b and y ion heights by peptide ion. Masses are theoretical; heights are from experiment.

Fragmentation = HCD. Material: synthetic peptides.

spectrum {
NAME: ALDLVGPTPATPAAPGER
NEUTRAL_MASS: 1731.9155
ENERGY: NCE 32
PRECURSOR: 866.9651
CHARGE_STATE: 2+
1) 175.12 / 6 <y1>
2) 185.13 / 10 <b2>
3) 300.16 / 83 <b3>
4) 413.24 / 27 <b4>
5) 458.24 / 29 <y4>
6) 483.75 / 18 <y10^2+>
7) 512.31 / 7 <b5>
8) 529.27 / 7 <y5>
9) 569.33 / 3 <b6>
10) 611.31 / 6 <y13^2+>
11) 697.36 / 40 <y7>
12) 798.41 / 13 <y8>
13) 869.45 / 2 <y9>
14) 966.50 / 52 <y10>
15) 1067.55 / 3 <y11>
16) 1164.60 / 49 <y12>
17) 1221.62 / 100 <y13>
18) 1320.69 / 11 <y14>
}

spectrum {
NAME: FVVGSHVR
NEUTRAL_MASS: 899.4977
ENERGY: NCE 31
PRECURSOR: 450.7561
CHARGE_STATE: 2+
1) 175.12 / 5 <y1>
2) 247.14 / 26 <b2>
3) 249.64 / 2 <y4^2+>
4) 274.19 / 2 <y2>
5) 278.15 / 5 <y5^2+>
6) 327.69 / 15 <y6^2+>
7) 377.22 / 3 <y7^2+>
8) 411.25 / 3 <y3>
9) 498.28 / 6 <y4>
10) 555.30 / 47 <y5>
11) 654.37 / 100 <y6>
12) 753.44 / 7 <y7>
}

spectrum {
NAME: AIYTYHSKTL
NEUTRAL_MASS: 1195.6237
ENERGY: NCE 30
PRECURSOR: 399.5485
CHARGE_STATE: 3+
1) 132.10 / 39 <y1>
2) 185.13 / 55 <b2>
3) 233.15 / 61 <y2>
4) 293.17 / 45 <y5^2+>
5) 361.24 / 21 <y3>
6) 374.70 / 52 <y6^2+>
7) 425.23 / 48 <y7^2+>
8) 448.28 / 56 <y4>
9) 506.76 / 100 <y8^2+>
10) 563.30 / 4 <y9^2+>
11) 585.34 / 83 <y5>
12) 748.40 / 55 <y6>
13) 849.45 / 38 <y7>
14) 1012.51 / 9 <y8>
}

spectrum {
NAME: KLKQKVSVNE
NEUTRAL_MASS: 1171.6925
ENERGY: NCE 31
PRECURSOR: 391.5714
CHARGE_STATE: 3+
1) 148.06 / 100 <y1>
2) 242.19 / 15 <b2>
3) 262.10 / 12 <y2>
4) 313.72 / 5 <b5^2+>
5) 363.26 / 11 <b6^2+>
6) 406.77 / 34 <b7^2+>
7) 456.31 / 46 <b8^2+>
8) 466.26 / 31 <y8^2+>
9) 498.34 / 6 <b4>
10) 513.33 / 46 <b9^2+>
11) 522.81 / 43 <y9^2+>
12) 626.43 / 8 <b5>
13) 725.50 / 8 <b6>
}